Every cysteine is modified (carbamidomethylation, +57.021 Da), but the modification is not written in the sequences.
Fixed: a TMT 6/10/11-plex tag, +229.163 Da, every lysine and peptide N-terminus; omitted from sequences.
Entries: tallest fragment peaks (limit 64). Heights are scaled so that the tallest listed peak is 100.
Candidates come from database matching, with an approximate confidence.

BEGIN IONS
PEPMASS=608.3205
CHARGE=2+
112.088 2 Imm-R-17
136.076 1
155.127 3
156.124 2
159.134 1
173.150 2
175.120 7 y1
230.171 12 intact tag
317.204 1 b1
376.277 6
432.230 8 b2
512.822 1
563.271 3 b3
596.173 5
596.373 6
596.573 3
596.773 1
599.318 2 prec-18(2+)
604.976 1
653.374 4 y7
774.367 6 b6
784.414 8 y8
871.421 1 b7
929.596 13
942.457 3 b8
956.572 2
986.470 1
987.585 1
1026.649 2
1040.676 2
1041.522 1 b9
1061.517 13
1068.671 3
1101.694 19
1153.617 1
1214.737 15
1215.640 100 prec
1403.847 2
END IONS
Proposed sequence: SDMPGGPAVR
Estimated probability: 0.99
Modified residues: only the fixed ones
Calculated mass: 1214.6280 Da
Precursor mass error: -1.3 ppm
Backbone bonds with an ion: 7 of 9
Protein: Cytochrome c oxidase subunit 2 (ctaC, Q0KES8)
Location: 27-36
Species: Cupriavidus necator
Neutral mass: 1214.626 Da

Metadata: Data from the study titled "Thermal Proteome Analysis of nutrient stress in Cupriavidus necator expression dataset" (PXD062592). Species of origin: Cupriavidus necator H16. Sample details: strain: H16; material: cells. Digest: trypsin. Spectra were acquired on Q Exactive. The peak lists were processed by MaxQuant, which moves fragments of known charge to their 1+ m/z.